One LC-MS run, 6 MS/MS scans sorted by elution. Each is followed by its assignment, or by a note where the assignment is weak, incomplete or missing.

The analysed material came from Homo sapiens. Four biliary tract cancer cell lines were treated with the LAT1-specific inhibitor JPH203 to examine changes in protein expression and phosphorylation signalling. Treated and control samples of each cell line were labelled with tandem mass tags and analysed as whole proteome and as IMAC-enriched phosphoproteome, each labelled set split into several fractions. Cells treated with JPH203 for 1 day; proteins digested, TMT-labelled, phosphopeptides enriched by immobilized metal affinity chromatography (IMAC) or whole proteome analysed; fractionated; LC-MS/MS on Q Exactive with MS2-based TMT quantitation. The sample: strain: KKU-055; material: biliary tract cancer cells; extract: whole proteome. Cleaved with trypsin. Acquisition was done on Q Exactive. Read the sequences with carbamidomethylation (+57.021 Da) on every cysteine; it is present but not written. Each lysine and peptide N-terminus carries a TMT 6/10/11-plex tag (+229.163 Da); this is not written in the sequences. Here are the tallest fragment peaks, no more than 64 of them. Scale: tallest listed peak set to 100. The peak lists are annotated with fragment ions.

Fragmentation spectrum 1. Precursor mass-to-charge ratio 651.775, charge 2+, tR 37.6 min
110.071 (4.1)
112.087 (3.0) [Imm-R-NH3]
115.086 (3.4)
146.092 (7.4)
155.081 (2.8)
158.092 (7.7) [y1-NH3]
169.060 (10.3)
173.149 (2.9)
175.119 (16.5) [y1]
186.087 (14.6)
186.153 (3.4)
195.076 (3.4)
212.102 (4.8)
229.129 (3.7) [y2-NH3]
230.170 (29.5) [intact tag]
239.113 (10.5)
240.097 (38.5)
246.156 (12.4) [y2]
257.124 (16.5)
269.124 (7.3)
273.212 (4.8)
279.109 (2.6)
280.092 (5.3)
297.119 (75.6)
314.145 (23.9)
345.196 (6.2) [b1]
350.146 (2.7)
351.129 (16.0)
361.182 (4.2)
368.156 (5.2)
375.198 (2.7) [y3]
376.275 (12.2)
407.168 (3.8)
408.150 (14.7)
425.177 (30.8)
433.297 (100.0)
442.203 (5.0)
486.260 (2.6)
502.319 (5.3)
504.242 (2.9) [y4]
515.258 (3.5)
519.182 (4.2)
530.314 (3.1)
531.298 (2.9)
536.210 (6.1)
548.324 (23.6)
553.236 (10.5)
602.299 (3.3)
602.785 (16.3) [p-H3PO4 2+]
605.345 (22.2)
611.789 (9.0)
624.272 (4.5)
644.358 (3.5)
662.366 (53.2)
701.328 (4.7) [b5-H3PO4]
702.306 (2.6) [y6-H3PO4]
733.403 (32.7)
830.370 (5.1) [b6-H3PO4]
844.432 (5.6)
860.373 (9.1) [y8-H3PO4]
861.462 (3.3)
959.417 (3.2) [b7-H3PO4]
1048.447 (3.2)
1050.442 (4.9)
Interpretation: DSAS(ph)EEEAR (confidence 70%); DS(ph)ASEEEAR (confidence 20%)
The site of the modification is ambiguous.
From protein: Cell growth-regulating nucleolar protein (LYAR, Q9NX58)

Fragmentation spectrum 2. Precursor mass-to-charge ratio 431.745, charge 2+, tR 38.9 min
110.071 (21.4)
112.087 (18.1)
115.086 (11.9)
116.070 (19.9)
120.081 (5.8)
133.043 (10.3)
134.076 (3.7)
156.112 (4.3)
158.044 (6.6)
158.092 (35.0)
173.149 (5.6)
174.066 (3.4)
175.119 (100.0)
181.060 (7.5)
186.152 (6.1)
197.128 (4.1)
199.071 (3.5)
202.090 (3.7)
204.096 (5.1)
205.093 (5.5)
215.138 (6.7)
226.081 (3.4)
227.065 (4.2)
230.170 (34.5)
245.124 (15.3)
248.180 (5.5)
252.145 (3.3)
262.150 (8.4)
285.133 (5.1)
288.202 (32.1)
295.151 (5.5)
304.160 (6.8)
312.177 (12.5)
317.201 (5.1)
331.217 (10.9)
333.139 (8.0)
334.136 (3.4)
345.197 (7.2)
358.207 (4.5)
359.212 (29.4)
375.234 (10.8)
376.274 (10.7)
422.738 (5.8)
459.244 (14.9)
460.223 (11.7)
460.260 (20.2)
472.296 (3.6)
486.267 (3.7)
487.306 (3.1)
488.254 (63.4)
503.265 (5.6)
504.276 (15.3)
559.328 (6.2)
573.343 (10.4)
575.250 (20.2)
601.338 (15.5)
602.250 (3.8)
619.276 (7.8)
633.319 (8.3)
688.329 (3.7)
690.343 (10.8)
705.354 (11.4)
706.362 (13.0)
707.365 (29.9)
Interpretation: unknown

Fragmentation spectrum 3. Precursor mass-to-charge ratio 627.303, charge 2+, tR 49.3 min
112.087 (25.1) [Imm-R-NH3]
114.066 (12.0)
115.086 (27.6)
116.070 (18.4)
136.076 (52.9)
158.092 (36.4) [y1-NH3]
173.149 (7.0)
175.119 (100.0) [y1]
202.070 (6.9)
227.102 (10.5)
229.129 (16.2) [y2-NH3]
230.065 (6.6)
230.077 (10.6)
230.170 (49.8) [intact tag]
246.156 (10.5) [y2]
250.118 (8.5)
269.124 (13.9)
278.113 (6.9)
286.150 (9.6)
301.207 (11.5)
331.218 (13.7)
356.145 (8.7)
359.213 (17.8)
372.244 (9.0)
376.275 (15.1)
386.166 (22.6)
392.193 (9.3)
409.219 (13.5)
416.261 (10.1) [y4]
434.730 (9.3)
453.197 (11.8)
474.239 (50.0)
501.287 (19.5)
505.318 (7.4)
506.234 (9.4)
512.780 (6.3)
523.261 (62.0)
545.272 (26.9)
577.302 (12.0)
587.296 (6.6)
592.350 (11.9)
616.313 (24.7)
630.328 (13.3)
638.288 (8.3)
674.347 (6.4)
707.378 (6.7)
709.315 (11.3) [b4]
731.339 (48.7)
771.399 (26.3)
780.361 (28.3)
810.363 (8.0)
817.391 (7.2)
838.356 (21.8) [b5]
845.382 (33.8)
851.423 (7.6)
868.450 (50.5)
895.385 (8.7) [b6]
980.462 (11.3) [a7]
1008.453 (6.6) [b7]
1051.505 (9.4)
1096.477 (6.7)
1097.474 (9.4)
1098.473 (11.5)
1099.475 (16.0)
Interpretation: MCMGEGLAR (confidence 65%)

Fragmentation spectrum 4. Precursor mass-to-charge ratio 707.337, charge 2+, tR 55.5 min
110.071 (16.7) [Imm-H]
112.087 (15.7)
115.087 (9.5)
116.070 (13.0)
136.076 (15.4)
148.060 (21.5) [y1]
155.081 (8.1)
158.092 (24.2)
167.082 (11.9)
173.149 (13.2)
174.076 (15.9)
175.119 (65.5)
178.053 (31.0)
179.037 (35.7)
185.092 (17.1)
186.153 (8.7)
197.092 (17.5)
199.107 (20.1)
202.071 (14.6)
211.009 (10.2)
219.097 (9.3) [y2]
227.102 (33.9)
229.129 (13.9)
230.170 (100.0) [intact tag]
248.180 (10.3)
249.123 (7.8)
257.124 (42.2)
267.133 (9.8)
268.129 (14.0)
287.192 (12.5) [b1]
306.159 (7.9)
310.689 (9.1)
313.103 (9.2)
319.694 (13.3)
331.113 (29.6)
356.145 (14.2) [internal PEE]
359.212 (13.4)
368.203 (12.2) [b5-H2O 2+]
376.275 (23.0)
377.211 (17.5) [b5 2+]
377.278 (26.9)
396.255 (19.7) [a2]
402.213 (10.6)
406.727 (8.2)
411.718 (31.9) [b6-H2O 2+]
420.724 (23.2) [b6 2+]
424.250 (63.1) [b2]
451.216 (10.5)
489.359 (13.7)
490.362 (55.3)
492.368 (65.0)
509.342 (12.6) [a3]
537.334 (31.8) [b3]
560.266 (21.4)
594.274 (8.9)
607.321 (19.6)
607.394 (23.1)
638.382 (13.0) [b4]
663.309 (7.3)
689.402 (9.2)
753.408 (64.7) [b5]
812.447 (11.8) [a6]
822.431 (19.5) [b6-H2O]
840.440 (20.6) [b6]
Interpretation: GHLTDSPEEAE (confidence 85%)
Elemental formula: C56[13C]4H93N14[15N]O24 | Calculated mass: 1412.6622 Da | From protein: Testis development-related protein (TDRP, Q86YL5) | Order not fixed by the main ion series: P7-E9

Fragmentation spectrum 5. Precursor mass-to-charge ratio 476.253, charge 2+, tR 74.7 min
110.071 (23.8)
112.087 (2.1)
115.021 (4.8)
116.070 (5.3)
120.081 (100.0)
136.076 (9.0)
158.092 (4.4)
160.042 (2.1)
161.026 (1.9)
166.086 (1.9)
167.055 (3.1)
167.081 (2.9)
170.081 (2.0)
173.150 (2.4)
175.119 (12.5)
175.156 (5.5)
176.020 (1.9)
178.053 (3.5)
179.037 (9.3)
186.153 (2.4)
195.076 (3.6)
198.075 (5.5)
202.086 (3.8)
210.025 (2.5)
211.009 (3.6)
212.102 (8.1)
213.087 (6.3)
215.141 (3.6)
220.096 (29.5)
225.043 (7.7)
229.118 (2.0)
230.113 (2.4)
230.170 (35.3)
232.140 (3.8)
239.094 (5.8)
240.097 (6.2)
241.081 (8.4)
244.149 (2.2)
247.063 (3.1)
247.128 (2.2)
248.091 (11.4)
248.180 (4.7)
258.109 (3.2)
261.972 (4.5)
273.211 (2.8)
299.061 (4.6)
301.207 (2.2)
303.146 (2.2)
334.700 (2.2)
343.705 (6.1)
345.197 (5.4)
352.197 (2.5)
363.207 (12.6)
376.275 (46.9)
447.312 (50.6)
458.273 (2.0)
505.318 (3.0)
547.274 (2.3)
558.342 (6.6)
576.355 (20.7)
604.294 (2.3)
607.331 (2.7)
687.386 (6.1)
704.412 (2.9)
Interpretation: no peptide assigned

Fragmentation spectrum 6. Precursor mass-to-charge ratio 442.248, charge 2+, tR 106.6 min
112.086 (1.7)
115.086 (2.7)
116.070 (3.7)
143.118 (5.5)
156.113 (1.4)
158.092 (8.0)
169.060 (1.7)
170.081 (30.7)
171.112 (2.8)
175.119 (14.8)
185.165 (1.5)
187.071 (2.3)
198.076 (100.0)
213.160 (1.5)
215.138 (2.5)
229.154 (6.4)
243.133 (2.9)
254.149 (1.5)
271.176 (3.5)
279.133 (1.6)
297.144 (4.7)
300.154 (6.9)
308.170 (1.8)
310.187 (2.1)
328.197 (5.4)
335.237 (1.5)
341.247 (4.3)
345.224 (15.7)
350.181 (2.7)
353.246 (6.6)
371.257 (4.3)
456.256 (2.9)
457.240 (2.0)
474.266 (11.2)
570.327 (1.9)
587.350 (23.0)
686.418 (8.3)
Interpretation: no peptide assigned